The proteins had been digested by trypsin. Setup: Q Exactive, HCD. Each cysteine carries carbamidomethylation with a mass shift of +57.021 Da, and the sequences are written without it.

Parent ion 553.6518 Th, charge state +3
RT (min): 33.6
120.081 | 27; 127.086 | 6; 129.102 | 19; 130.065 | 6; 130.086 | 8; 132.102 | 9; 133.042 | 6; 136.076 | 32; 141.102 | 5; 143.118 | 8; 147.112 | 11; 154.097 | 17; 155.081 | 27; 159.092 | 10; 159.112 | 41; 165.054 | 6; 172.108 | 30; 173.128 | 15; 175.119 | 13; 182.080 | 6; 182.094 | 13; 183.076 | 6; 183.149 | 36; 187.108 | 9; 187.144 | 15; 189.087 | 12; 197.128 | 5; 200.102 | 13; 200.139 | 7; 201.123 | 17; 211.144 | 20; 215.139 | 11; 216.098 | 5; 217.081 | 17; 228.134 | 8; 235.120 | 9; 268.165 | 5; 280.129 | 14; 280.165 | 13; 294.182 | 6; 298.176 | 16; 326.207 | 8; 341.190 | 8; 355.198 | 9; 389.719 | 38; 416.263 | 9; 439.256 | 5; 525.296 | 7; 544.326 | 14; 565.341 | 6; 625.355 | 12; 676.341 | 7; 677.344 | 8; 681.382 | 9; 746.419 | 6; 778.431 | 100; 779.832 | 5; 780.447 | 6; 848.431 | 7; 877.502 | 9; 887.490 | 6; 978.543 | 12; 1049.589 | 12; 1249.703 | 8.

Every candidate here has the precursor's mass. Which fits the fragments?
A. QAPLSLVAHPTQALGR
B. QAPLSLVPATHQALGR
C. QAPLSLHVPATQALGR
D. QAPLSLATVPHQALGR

D, which is QAPLSLATVPHQALGR. Per candidate, the matched b and y ions number 9 for A, 12 for B, 8 for C and 14 for D.

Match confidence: 99%
Peak labels: 175.119: y1 | 416.263: y4 | 544.326: y5 | 341.190: y6++ | 778.431: y7 | 389.719: y7++ | 877.502: y8 | 439.256: y8++ | 1049.589: y10 | 525.296: y10++ | 1249.703: y12 | 625.355: y12++ | 200.102: b2 | 681.382: b7 | 182.094: b2-H2O | 183.076: b2-NH3 | 280.129: b3-NH3 | 172.108: a2 | 280.165: int PLS-H2O | 298.176: int PLS